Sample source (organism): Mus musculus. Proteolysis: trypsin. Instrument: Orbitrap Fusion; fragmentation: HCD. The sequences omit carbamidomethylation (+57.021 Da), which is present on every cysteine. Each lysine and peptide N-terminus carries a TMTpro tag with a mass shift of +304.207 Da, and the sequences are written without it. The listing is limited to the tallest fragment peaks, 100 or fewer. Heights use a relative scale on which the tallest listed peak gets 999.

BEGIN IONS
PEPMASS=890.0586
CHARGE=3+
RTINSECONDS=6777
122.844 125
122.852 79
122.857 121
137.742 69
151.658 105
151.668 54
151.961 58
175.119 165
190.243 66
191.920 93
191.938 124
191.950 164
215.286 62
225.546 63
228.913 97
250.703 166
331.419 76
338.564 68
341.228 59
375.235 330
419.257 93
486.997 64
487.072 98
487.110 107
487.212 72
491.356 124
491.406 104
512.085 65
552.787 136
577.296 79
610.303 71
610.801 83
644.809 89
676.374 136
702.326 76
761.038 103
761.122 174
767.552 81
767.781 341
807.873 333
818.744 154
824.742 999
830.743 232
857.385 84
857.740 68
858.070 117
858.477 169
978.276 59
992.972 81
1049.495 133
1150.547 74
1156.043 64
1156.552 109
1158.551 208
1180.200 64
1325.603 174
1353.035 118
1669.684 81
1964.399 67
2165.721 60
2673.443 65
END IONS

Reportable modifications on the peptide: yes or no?
Modified: yes (phosphorylation on S5 and phosphorylation on S9).

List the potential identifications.
- NAWLS(ph)PNDS(ph)DRELESDLSR [0.99]

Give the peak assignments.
[(175.12, "y1"), (375.24, "y3"), (419.26, "b1"), (552.79, "y9^2+"), (577.30, "y5"), (610.30, "y10^2+"), (610.80, "y10^2+ M+1"), (644.81, "y11-H3PO4^2+"), (676.37, "b3"), (702.33, "y12-H3PO4^2+"), (807.87, "y14-H3PO4^2+"), (858.48, "b5-H3PO4")]

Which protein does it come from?
Protein unc-13 homolog C (Unc13c, Q8K0T7), residues 442 to 460.